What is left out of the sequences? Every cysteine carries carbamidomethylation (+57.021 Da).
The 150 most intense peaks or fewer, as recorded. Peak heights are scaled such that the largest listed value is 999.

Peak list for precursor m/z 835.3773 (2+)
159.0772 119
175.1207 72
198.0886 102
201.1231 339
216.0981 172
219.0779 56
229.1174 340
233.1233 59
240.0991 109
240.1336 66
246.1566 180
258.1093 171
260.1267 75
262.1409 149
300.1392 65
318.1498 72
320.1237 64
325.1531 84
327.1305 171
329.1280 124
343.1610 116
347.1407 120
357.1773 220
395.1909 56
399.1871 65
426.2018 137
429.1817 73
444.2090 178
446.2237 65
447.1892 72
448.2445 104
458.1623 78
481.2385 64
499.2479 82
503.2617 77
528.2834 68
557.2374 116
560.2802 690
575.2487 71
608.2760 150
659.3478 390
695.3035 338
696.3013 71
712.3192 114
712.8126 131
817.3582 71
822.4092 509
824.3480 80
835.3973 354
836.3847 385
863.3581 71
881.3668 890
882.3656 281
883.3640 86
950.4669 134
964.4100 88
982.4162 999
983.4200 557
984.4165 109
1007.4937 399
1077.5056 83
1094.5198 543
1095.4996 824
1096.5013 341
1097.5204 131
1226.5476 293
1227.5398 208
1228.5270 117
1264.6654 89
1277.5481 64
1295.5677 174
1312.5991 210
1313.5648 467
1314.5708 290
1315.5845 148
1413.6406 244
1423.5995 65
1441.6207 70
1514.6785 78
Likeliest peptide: VEQSMLTGESCSVDK
Chance of being right: 0.99
Modified residues: only the fixed ones
Formula: C66H112N18O28S2
Monoisotopic mass: 1668.7335 Da
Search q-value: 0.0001
Observed mass: 1668.740 Da
Residues the ladder does not order: V1-E2, S12-V13, D14-K15
Identified fragments: 159.0772 internal TG; 198.0886 internal QS-H2O; 201.1231 a2; 216.0981 internal QS; 219.0779 internal SM; 229.1174 b2; 240.0991 internal EQ-H2O; 258.1093 internal EQ; 262.1409 y2; 329.1280 internal QSM-H2O; 347.1407 internal QSM; 357.1773 b3; 426.2018 b4-H2O; 444.2090 b4; 448.2445 y4; 557.2374 b5-H2O; 575.2487 b5; 608.2760 y5; 695.3035 y6; 696.3013 y6 iso1; 712.3192 y13-H2O 2+; 712.8126 y13-NH3 2+; 824.3480 y7; 863.3581 y8-H2O; 881.3668 y8; 882.3656 y8 iso1; 883.3640 y8 iso2; 964.4100 y9-H2O; 982.4162 y9; 983.4200 y9 iso1; 984.4165 y9 iso2; 1095.4996 y10; 1096.5013 y10 iso1; 1226.5476 y11; 1295.5677 y12-H2O; 1313.5648 y12; 1314.5708 y12 iso1; 1315.5845 y12 iso2; 1441.6207 y13

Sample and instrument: Proteolysis: trypsin. The fragments were produced by HCD.